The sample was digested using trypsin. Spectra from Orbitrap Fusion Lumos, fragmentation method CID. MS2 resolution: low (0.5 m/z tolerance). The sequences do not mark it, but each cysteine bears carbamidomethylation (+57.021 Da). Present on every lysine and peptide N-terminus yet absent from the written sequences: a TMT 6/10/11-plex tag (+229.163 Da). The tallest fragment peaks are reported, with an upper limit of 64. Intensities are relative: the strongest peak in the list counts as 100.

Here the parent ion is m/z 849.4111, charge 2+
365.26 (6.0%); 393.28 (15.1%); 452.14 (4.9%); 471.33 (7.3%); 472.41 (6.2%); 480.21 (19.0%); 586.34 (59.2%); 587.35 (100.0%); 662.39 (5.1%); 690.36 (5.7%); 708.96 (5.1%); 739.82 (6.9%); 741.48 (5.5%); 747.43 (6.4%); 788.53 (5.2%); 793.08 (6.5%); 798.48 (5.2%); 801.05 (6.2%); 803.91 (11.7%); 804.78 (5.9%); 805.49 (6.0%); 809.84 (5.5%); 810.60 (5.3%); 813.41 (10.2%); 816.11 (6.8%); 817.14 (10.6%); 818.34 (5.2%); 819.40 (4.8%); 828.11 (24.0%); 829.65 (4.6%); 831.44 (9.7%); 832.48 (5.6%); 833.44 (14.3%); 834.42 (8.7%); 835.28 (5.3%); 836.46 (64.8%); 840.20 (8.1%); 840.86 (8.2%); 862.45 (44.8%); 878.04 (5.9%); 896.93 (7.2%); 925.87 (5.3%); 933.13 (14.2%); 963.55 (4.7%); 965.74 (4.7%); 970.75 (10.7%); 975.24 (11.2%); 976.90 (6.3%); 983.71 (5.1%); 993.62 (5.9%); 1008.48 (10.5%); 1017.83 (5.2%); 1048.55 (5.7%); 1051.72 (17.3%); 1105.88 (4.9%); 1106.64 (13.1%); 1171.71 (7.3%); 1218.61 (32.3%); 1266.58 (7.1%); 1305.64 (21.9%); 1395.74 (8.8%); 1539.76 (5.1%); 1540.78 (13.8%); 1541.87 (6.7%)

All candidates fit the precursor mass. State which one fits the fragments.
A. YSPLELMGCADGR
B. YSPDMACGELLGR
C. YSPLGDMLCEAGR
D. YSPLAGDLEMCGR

C - YSPLGDMLCEAGR.

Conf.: near certain
What each peak is: 365.26 is a1, 393.28 is b1, 480.21 is b2, 662.39 is a4, 690.36 is b4, 747.43 is b5, 836.46 is y7, 862.45 is b6, 993.62 is b7, 1008.48 is y9, 1106.64 is b8, 1218.61 is y11, 1266.58 is b9, 1305.64 is y12, 1395.74 is b10